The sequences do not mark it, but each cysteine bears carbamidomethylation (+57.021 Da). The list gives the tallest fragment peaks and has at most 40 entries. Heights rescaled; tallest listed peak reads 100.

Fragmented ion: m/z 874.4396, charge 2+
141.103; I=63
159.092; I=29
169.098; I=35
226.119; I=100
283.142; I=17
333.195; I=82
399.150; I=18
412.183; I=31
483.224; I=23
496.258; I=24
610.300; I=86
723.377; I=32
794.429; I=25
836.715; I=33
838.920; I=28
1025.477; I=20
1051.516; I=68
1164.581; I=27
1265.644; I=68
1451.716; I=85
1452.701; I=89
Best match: APQGETLEQAINYWK
Confidence in the match: 0.99
Other candidates: none
Modified residues: none
Formula: C79H118N20O25
Matched intensity: 83%
Bonds covered: 10 of 14
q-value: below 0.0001
Source protein: 3-isopropylmalate dehydratase large subunit (leuC, Q57AZ0)
Neutral mass: 1746.865 Da
Fragment assignments: {"333.195": "y2", "496.258": "y3", "610.300": "y4", "723.377": "y5", "794.429": "y6", "1051.516": "y8", "1265.644": "y10", "1451.716": "y12", "838.920": "y14^2", "169.098": "b2", "483.224": "b5", "1025.477": "b10", "141.103": "a2", "226.119": "int PQ", "283.142": "int PQG", "412.183": "int PQGE", "159.092": "imm W"}

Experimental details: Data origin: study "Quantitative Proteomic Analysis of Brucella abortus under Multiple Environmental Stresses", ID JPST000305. Organism: Brucella abortus. Recorded for this sample: strain: 104-M; material: cells. Proteolysis: trypsin. Instrument: Q Exactive.